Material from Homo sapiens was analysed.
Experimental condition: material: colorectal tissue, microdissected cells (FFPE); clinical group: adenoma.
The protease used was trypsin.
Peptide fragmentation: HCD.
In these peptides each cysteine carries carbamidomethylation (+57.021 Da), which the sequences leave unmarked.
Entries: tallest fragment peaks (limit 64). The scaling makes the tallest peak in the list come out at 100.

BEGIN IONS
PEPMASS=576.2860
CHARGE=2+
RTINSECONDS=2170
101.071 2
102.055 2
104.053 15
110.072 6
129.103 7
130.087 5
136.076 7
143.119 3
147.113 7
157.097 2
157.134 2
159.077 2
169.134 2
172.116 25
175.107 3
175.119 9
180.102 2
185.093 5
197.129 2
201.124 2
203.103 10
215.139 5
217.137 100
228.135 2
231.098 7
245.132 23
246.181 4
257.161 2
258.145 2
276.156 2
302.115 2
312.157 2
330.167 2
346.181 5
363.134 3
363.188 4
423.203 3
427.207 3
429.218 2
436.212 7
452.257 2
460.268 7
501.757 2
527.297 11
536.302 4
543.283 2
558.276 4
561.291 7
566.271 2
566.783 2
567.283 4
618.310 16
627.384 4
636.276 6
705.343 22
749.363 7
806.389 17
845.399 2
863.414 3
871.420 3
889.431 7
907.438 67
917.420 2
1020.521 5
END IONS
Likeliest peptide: MITTSGPTSEK
Conf.: confident
Matched intensity: 69% | Bond coverage: 9 of 10 | Source protein: Mitogen-activated protein kinase kinase kinase 7 (MAP3K7, O43318) | Location: 464-474 | Measured neutral mass: 1150.557 Da
Ions assigned: 217.137 a(2) | 907.438 y(9) | 245.132 b(2) | 705.343 y(7) | 806.389 y(8) | 618.310 y(6) | 104.053 imm. M | 203.103 int TT | 129.103 y(1)-H2O | 561.291 y(5) | 889.431 y(9)-H2O | 147.113 y(1) | 130.087 y(1)-NH3 | 346.181 b(3) | 215.139 int IT | 185.093 int TT-H2O | 1020.521 y(10) | 363.188 y(3) | 567.283 p-H2O²⁺ | 175.107 int TT-CO | 543.283 y(5)-H2O | 197.129 int IT-H2O | 258.145 y(2)-H2O | 429.218 b(4)-H2O | 501.757 y(10)-H2O²⁺ | 276.156 y(2) | 102.055 imm. E